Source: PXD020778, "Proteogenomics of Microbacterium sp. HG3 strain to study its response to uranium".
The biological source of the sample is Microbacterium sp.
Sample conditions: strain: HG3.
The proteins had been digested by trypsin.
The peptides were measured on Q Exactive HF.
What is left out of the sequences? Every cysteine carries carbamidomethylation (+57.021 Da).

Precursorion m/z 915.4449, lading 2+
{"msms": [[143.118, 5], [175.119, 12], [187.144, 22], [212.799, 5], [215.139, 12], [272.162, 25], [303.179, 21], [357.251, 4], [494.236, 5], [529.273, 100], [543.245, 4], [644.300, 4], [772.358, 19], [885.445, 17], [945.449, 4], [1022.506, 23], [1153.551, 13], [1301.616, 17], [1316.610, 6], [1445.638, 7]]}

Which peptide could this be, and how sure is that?
TLGIEYMHIQDPEQR, probability 99%

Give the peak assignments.
175.119 [y1] | 187.144 [a2] | 215.139 [b2] | 272.162 [b3] | 303.179 [y2] | 494.236 [int(HIQD)] | 529.273 [y4] | 644.300 [y5] | 772.358 [y6] | 885.445 [y7] | 945.449 [b8] | 1022.506 [y8] | 1153.551 [y9] | 1301.616 [b11] | 1316.610 [y10] | 1445.638 [y11]